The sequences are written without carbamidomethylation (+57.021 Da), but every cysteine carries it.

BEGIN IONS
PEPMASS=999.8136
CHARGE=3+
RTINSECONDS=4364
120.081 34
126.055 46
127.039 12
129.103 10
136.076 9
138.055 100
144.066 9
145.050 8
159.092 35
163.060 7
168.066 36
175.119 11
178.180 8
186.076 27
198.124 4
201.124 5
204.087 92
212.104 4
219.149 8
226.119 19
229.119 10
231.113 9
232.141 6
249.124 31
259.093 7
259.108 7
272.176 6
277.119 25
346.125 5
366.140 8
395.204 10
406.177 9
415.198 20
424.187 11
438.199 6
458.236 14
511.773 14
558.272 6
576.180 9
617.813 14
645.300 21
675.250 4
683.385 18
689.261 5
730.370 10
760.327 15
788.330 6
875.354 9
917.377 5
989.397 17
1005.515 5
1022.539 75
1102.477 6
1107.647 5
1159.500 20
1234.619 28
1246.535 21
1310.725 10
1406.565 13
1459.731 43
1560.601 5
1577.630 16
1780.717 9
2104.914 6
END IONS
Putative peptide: EFFVDDSEEIVEVPQPDPNQPKPEGR (very likely, 90%)
Modifications: none
Elemental formula: C132H197N33O47
Theoretical neutral mass: 2996.4040 Da
Cleavages seen: 9 of 25
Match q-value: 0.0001
Precursor neutral mass: 2996.419 Da
Residues whose order the peaks leave open: E1-F2, V4-V13, P14-Q15, P16-D17, P18-Q20, P21-K22, P23-E24
Assigned peaks: {"y9": 1022.539, "y13": 1459.731, "imm F": 120.081, "a2": 249.124, "y11": 1234.619, "b2": 277.119, "y6": 683.385, "y9 2+": 511.773, "y11 2+": 617.813, "y4": 458.236, "y1": 175.119, "b3": 424.187, "y13 2+": 730.370, "b3-H2O": 406.177, "b2-H2O": 259.108, "int PQPD": 438.199, "y2": 232.141, "y9-NH3": 1005.515, "int SEE": 346.125}

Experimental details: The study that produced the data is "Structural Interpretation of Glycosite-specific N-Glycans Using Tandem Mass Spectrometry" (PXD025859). The study develops StrucGP, an algorithm for interpreting site-specific N-glycan structures on intact glycopeptides from tandem mass spectra. Intact glycopeptides from mouse brain, Drosophila cells and a mixture of four standard glycoproteins were analysed, using different combinations of desalting and enrichment columns and exoglycosidase digestions (sialidase, fucosidase, hexosaminidase, galactosidase) to validate the structure assignments. The sample: organism: Mus musculus; material: brain; treatment: hexosaminidase. The protein sample was treated with trypsin for digestion. Precursors were fragmented using HCD; instrument: Orbitrap Fusion Lumos.